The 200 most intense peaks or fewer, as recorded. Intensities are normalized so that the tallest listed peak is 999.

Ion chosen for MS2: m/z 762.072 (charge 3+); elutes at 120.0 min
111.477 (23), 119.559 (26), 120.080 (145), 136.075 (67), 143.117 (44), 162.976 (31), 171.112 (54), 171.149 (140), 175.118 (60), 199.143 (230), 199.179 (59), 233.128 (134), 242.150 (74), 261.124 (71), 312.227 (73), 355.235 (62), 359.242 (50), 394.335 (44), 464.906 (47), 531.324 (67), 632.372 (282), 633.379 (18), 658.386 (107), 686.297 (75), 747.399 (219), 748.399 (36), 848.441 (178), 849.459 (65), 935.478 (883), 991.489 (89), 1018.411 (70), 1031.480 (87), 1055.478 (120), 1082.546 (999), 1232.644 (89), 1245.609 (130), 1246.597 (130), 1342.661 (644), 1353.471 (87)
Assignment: VVIFAAGIGNPYFSTDTTAALR
Certainty: secure
Theoretical neutral mass: 2283.1899 Da | Bond coverage: 13 of 21 | Protein: Uridylate kinase (pyrH, P65935) | Species: Staphylococcus aureus | Residues the ladder does not order: F4-G7, I8-N10, T18-A19, A20-L21
Peak identities:
- F immonium, 120.08
- Y immonium, 136.08
- int. GI-CO, 143.12
- int. GI, 171.11
- a2, 171.15
- y1, 175.12
- b2, 199.14
- int. PY-CO, 233.13
- int. AGI, 242.15
- int. PY, 261.12
- b3, 312.23
- y3, 359.24
- y5, 531.32
- y6, 632.37
- y6 isotope, 633.38
- b7, 658.39
- y7, 747.40
- y7 isotope, 748.40
- y8, 848.44
- y9, 935.48
- y10, 1082.55
- y11, 1245.61
- y12, 1342.66

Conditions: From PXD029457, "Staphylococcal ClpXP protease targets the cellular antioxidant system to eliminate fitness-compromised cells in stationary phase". Sampled organism(s): Staphylococcus aureus. The proteins underwent trypsin digestion. Data acquired on Orbitrap Fusion Lumos.